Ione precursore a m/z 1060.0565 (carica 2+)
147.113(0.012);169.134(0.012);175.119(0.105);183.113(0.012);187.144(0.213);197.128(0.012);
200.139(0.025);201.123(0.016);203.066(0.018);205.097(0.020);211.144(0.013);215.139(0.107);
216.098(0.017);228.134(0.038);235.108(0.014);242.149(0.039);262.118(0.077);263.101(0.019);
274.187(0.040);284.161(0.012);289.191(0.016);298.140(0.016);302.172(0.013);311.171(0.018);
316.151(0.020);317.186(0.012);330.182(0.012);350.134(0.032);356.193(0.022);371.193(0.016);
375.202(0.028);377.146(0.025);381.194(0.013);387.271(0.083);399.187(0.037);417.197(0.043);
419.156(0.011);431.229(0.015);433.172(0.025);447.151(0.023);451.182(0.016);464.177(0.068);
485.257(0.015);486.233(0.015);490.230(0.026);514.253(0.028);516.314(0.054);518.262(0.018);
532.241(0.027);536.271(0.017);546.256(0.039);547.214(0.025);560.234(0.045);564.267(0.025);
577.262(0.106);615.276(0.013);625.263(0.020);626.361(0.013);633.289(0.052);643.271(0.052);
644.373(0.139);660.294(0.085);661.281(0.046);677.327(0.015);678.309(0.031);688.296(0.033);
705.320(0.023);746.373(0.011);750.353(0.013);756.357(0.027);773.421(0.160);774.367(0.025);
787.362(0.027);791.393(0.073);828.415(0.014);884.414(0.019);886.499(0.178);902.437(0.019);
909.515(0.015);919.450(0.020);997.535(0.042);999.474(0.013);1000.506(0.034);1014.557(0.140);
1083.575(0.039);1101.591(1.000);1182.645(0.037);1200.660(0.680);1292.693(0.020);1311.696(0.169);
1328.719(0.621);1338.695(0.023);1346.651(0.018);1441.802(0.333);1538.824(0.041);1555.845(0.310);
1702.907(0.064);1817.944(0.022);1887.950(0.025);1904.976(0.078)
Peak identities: 175.119 [y1 +R]; 274.187 [y2 +V]; 387.271 [y3 +L]; 516.314 [y4 +E]; 644.373 [y5 +Q]; 773.421 [y6 +E]; 886.499 [y7 +L]; 1014.557 [y8 +Q]; 1101.591 [y9 +S]; 1200.660 [y10 +V]; 1328.719 [y11 +Q]; 1441.802 [y12 +L]; 1555.845 [y13 +N]; 1702.907 [y14 +F]; 1817.944 [y15 +D]; 1904.976 [y16 +S]; 215.139 [b2 +TI]; 302.172 [b3 +S]; 417.197 [b4 +D]; 564.267 [b5 +F]; 678.309 [b6 +N]; 791.393 [b7 +L]; 919.450 [b8 +Q]; 626.361 [y5-H2O]; 997.535 [y8-NH3]; 1083.575 [y9-H2O]; 1182.645 [y10-H2O]; 1311.696 [y11-NH3]; 1538.824 [y13-NH3]; 1887.950 [y16-NH3]; 197.128 [b2-H2O]; 284.161 [b3-H2O]; 399.187 [b4-H2O]; 546.256 [b5-H2O]; 660.294 [b6-H2O]; 661.281 [b6-NH3]; 774.367 [b7-NH3]; 1000.506 [b9-H2O]; 187.144 [a2]; 536.271 [a5]; 183.113 [IS-H2O internal]; 200.139 [NL-CO internal]; 201.123 [IS internal]; 203.066 [SD internal]; 216.098 [SQ internal]; 228.134 [NL internal]; 235.108 [DF-CO internal]; 242.149 [LQ internal]; 262.118 [FN internal]; 263.101 [DF internal]; 298.140 [ISD-H2O internal]; 316.151 [ISD internal]; 350.134 [SDF internal]; 356.193 [NLQ internal]; 371.193 [QLE internal]; 375.202 [FNL internal]; 377.146 [DFN internal]; 464.177 [SDFN internal]; 490.230 [DFNL internal]
Proposed sequence: TISDFNLQVSQLEQELVR (0.99)
Mods: none
Formula: C92H151N25O32
Bonds covered: 16 of 17
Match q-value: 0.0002
Protein match: Uncharacterized protein (LOC112281123, A0A2K1KNU6)
Observed mass: 2118.098 Da

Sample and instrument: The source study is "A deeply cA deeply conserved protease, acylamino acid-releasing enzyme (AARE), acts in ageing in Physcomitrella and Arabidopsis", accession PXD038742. Sample conditions: organism: Physcomitrella patens. Digested with trypsin. The data come from Q Exactive.